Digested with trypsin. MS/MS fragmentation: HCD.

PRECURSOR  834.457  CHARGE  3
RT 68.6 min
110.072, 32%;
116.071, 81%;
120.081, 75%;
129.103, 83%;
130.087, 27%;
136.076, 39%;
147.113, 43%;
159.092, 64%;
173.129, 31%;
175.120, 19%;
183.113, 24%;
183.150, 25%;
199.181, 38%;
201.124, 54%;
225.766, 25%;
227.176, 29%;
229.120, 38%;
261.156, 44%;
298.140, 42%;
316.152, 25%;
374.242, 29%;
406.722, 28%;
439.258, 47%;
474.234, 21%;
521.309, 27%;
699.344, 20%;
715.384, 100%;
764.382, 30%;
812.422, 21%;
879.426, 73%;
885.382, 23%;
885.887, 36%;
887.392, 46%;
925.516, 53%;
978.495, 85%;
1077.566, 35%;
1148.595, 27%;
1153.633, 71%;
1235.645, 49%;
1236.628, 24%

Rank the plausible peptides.
ILLGM[+15.9949]GNPLLDISAVVDQDFLNK [probable]

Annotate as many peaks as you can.
immonium F = 120.081 | y1-H2O = 129.103 | y1-NH3 = 130.087 | y1 = 147.113 | int(IS-CO) = 173.129 | int(IS-H2O) = 183.113 | a2 = 199.181 | int(IS) = 201.124 | b2 = 227.176 | int(LD) = 229.120 | y2 = 261.156 | int(DIS-H2O) = 298.140 | int(DIS) = 316.152 | y3 = 374.242 | int(PLLD) = 439.258 | y4 = 521.309 | b7 = 715.384 | y6 = 764.382 | b8 = 812.422 | y7 = 879.426 | b9 = 925.516 | y8 = 978.495 | y9 = 1077.566 | y10 = 1148.595 | b11 = 1153.633 | y11 = 1235.645